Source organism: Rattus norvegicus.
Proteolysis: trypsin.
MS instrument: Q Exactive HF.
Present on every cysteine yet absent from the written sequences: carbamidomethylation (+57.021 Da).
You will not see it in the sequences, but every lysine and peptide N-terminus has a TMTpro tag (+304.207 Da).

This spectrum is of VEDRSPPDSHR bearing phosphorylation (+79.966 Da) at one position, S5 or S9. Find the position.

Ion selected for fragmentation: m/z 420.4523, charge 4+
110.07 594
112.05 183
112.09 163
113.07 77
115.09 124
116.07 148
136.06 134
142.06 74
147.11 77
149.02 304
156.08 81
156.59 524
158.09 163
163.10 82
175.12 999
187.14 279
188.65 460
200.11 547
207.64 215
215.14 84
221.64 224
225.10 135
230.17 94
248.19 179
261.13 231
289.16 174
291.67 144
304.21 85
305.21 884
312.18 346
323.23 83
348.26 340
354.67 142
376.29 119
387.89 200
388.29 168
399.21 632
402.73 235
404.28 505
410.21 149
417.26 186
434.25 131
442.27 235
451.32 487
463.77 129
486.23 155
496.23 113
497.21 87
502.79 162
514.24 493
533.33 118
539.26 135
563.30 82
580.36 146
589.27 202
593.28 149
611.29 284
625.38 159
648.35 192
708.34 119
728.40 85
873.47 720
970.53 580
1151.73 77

The modification is located at S5, i.e. VEDRS[Phospho]PPDSHR. Agreement with y3²⁺ at 200.11, y3 at 399.21 and y4 at 514.24 is found for S5 but not for S9.

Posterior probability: 99%
Assigned peaks: 175.12 [y1 +R], 312.18 [y2 +H], 156.59 [y2²⁺], 399.21 [y3 +S], 200.11 [y3²⁺], 514.24 [y4 +D], 611.29 [y5 +P], 708.34 [y6 +P], 354.67 [y6²⁺], 404.28 [b1 +V], 533.33 [b2 +E], 648.35 [b3 +D], 402.73 [b4²⁺ +R], 486.23 [b5²⁺ +S[Phospho]], 158.09 [y1-NH3], 496.23 [y4-H2O], 497.21 [y4-NH3], 593.28 [y5-H2O], 589.27 [y10-H3PO4²⁺], 873.47 [b5-H3PO4], 970.53 [b6-H3PO4], 376.29 [a1], 225.10 [int. SH], 110.07 [immonium H], 112.09 [immonium R-NH3], 305.21 [cleaved tag]